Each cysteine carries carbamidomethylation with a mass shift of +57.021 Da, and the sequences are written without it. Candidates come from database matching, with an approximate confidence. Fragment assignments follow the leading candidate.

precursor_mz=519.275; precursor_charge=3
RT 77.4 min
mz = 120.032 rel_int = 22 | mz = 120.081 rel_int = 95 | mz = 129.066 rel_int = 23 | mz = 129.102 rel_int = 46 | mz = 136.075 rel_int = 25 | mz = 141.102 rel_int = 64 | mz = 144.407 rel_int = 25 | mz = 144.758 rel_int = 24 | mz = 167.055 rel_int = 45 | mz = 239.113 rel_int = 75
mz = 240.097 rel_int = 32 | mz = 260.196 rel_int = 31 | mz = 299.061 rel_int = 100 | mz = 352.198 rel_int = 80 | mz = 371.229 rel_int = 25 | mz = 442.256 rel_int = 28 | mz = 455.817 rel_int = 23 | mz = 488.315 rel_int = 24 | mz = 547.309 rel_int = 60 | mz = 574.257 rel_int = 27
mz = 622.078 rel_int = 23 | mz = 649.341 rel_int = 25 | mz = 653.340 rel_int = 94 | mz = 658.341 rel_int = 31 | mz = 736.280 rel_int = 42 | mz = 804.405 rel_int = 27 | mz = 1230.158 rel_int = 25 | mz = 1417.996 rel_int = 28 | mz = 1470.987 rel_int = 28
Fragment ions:
y2	260.20
y5	547.31
y7	804.41
b2	239.11
b3	352.20
b6	653.34
y1-H2O	129.10
y3-H2O	371.23
y6-NH3	658.34
imm F	120.08
Ranked matches:
- THLPGFVEQASELK, 0.90
Molecular formula: C70H110N18O22; Matched intensity: 47%; Protein match: Peroxiredoxin-5 (PRDX5, G0T336); Protein positions: 78-91; Residues whose order the peaks leave open: T1-H2, P4-F6, E8-Q9, A10-E12, L13-K14

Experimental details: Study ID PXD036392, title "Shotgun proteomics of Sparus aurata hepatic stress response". Source species: Sparus aurata. The sample: material: liver; trial: net handling; time: 45 days. Enzymatic digestion was performed using trypsin. Spectrometer: Q Exactive.